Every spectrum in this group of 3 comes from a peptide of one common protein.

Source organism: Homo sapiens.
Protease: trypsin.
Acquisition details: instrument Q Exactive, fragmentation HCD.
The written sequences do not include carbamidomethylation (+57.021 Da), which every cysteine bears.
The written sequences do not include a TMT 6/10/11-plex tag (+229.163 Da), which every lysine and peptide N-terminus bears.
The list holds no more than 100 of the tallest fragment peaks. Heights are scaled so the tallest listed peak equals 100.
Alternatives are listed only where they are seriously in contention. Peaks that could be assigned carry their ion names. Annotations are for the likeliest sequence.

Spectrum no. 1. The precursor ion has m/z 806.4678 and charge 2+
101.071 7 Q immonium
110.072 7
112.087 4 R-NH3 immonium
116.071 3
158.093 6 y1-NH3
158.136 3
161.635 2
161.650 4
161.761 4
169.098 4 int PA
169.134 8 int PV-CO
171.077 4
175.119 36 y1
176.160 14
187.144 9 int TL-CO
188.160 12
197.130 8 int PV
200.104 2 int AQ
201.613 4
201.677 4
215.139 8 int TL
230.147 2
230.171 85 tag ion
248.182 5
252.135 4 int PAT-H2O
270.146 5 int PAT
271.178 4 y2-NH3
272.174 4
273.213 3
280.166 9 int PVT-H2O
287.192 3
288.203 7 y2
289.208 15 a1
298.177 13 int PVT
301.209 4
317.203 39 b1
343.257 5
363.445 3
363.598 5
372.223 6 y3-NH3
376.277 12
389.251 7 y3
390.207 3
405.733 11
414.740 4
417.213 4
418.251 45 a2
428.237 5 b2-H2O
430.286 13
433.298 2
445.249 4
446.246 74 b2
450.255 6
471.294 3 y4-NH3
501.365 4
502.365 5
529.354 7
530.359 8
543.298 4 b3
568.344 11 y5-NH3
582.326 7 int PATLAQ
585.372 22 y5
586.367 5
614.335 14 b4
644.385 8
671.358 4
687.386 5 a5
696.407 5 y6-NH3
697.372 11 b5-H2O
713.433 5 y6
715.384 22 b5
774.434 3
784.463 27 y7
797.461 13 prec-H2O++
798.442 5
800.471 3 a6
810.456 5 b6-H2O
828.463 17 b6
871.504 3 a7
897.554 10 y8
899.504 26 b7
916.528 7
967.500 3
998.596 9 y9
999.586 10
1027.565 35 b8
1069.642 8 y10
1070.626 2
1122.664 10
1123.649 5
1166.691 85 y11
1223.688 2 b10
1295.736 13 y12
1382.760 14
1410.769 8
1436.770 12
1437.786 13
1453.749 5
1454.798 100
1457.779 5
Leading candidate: SEPATLAQPVTIR
Probability: 99%

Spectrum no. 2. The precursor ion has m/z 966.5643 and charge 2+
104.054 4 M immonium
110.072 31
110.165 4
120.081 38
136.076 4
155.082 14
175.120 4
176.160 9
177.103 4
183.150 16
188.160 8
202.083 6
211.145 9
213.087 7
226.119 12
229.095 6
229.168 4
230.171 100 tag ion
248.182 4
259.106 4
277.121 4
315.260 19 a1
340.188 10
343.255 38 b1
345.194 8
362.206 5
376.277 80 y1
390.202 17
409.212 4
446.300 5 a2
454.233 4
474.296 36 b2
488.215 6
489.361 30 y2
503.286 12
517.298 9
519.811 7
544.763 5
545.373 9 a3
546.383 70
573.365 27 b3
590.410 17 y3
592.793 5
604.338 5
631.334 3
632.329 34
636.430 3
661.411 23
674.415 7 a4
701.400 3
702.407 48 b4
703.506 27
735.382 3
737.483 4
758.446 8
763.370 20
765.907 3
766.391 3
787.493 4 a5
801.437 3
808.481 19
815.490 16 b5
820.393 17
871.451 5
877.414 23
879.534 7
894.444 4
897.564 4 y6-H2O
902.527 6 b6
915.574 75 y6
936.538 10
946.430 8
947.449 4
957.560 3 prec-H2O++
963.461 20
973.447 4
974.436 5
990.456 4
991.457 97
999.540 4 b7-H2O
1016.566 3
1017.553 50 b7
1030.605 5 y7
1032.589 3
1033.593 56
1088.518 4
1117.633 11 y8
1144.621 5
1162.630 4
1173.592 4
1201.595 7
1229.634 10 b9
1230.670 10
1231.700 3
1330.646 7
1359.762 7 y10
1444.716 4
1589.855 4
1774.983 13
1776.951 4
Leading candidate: LMVEISDPDLTLK
Probability: 99%

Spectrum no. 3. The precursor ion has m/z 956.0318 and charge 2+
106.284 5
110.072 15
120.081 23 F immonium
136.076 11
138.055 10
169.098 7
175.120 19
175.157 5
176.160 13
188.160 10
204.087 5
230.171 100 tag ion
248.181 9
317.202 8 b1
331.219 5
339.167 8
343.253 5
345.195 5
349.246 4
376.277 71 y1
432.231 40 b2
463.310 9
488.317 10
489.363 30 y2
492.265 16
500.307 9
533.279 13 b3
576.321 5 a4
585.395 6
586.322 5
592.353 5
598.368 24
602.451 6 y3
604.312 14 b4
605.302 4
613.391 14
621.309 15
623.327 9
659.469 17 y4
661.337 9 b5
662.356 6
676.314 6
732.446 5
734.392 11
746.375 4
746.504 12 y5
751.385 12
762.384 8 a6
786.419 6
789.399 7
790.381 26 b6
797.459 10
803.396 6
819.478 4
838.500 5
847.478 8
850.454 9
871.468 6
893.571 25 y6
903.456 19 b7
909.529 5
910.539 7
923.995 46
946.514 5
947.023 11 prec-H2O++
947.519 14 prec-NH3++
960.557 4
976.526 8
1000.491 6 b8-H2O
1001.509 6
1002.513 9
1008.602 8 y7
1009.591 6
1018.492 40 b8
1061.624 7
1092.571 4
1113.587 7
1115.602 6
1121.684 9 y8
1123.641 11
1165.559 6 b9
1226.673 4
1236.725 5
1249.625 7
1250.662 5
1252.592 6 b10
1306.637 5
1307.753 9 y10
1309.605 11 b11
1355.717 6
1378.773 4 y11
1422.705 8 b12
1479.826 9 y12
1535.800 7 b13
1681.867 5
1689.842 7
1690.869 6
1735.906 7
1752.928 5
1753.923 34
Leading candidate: SDTAGELDFSGLLK
Probability: 99%

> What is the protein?
Myosin-binding protein C, fast-type (MYBPC2, Q14324).

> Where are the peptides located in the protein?
SDTAGELDFSGLLK (176-189), LMVEISDPDLTLK (276-288), SEPATLAQPVTIR (820-832).

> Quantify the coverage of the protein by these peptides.
Residues covered: 40; residues in the protein: 1141; coverage: 4%.